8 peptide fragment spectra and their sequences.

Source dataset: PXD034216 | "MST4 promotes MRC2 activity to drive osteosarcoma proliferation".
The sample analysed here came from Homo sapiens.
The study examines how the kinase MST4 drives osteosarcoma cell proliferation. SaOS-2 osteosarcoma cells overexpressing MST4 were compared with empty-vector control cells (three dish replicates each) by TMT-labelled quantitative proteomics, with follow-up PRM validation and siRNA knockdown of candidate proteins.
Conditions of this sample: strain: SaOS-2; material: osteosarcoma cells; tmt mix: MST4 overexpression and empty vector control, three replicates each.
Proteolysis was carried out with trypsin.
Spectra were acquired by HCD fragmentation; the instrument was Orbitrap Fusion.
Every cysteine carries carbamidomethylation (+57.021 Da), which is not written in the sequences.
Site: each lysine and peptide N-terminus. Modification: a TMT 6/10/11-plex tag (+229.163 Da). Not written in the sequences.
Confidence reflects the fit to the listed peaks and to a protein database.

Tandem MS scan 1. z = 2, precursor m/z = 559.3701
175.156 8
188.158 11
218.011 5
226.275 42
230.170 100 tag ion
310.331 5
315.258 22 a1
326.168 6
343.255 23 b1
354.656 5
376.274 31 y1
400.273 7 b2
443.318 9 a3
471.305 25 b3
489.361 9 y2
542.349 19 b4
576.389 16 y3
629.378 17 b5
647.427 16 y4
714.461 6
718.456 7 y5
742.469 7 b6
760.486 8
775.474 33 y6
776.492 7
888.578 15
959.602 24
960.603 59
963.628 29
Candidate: LGAASLK (almost certain)
Modified residues: only the fixed ones
Calculated mass: 1116.7272 Da
Organism: Homo sapiens
Neutral mass: 1116.726 Da

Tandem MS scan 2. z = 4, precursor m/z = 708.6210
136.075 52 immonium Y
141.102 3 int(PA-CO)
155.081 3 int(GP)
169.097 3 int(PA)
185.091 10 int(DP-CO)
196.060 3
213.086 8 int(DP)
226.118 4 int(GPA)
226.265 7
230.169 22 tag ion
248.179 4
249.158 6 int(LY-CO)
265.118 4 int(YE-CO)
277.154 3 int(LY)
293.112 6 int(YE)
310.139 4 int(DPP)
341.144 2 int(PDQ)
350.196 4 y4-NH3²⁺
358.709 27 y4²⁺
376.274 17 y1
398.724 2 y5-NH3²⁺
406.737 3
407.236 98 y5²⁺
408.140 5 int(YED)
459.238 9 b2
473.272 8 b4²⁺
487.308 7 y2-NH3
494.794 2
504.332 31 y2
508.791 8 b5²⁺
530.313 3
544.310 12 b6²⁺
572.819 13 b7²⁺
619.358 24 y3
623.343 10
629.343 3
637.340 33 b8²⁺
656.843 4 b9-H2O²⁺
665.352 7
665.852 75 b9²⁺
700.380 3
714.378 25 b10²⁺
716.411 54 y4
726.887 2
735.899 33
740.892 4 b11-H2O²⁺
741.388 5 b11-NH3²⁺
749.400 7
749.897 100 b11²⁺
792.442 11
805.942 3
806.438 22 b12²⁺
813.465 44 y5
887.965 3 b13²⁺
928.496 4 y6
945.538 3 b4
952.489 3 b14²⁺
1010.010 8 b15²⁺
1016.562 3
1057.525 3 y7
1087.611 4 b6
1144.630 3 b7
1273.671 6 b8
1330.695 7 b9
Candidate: NDKEAAGEGPALYEDPPDQK (almost certain)
Modified residues: only the fixed ones
Calculated mass: 2830.4594 Da
Organism: Homo sapiens
Neutral mass: 2830.455 Da

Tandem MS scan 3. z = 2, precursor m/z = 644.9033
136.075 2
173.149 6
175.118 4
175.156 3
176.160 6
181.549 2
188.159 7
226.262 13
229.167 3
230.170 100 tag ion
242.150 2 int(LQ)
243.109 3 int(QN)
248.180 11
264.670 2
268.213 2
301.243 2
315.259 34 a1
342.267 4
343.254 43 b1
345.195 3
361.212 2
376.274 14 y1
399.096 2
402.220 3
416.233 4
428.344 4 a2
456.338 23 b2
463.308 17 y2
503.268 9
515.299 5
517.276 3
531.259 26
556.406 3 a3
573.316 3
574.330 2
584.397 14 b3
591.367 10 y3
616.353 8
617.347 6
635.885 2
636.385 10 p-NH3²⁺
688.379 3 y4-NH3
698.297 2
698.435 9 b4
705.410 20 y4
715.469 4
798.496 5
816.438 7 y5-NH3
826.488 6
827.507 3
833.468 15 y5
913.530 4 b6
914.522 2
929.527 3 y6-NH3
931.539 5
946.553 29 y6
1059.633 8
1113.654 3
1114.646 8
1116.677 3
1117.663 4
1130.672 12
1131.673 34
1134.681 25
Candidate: ILQNQSK (almost certain)
Modified residues: only the fixed ones
Calculated mass: 1287.7916 Da
Organism: Homo sapiens
Neutral mass: 1287.792 Da

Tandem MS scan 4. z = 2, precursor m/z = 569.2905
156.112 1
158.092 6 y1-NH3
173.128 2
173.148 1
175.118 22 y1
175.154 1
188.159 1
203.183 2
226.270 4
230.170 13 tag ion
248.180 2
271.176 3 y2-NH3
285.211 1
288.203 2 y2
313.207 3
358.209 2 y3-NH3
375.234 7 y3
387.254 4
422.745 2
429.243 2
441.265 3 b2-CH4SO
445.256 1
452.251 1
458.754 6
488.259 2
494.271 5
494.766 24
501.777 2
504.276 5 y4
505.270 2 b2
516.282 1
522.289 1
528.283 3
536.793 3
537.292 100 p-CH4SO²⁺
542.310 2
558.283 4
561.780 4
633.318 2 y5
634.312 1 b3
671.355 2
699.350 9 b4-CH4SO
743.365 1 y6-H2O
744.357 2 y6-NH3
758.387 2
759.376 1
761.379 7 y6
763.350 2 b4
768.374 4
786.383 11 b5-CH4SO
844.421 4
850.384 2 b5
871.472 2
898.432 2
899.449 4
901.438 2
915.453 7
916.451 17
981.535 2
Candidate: M(ox)QEESLR (almost certain)
Modified residues: oxidation on M1
Calculated mass: 1136.5699 Da
Organism: Homo sapiens
Neutral mass: 1136.566 Da

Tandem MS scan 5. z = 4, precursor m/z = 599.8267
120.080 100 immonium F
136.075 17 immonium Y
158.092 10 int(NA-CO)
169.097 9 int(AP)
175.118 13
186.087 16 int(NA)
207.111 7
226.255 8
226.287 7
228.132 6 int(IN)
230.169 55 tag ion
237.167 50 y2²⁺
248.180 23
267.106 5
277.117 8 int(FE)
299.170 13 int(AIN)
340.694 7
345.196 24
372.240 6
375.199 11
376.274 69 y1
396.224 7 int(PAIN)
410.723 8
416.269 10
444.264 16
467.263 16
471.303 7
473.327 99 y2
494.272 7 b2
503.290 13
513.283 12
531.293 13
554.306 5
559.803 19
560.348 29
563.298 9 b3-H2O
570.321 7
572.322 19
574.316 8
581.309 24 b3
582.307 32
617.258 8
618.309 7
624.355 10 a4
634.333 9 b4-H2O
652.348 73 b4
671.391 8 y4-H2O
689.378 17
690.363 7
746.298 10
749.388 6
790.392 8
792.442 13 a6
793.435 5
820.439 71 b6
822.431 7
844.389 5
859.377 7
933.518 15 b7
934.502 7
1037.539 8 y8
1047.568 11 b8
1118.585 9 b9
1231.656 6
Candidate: TYSAPAINAIQGGSFESPK (almost certain)
Modified residues: only the fixed ones
Calculated mass: 2395.2789 Da
Organism: Homo sapiens
Neutral mass: 2395.278 Da

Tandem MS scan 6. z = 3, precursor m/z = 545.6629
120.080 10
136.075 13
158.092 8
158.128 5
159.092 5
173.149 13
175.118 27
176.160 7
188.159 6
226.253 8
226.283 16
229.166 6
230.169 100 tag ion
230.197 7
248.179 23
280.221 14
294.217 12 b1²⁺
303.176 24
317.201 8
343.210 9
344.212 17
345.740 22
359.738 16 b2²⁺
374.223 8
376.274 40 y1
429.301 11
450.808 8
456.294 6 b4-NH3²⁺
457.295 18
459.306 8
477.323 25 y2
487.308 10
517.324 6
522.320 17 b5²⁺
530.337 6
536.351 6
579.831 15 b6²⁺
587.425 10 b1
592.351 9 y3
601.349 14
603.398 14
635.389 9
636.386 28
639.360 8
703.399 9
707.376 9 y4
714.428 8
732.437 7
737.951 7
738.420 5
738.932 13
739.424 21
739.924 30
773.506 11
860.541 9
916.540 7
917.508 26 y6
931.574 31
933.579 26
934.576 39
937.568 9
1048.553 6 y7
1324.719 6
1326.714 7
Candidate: KMPLDDTK (almost certain)
Modified residues: only the fixed ones
Calculated mass: 1633.9682 Da
Organism: Homo sapiens
Neutral mass: 1633.967 Da

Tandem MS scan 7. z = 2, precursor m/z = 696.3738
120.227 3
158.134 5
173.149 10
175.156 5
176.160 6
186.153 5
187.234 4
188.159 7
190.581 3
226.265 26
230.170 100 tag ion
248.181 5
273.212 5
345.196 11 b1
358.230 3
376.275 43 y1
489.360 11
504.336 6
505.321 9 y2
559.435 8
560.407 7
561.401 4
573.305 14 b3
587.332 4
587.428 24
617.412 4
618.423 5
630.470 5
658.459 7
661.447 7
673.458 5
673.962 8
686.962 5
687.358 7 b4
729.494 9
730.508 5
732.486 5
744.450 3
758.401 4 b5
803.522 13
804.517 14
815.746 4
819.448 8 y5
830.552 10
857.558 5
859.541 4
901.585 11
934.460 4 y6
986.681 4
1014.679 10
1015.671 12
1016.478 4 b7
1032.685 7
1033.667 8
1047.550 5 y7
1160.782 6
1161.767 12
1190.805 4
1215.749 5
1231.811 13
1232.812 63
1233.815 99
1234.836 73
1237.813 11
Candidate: DLDNAEEK (highly likely)
Modified residues: only the fixed ones
Calculated mass: 1390.7346 Da
Organism: Homo sapiens
Neutral mass: 1390.733 Da

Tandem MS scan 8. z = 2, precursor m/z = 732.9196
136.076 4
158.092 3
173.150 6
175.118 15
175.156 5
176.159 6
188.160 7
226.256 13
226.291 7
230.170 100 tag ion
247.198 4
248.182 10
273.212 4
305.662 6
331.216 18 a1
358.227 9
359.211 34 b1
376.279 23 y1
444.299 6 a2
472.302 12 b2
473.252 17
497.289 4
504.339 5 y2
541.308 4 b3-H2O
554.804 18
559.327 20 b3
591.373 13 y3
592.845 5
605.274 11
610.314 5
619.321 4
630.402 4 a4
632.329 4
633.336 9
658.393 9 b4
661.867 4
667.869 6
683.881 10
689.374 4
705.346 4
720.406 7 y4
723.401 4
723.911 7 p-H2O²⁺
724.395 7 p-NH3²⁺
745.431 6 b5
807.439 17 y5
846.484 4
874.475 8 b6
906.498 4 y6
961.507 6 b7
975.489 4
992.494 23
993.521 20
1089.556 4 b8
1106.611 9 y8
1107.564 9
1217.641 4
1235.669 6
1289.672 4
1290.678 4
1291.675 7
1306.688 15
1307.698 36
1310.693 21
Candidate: ELSVSESQK (almost certain)
Modified residues: only the fixed ones
Calculated mass: 1463.8237 Da
Organism: Homo sapiens
Neutral mass: 1463.825 Da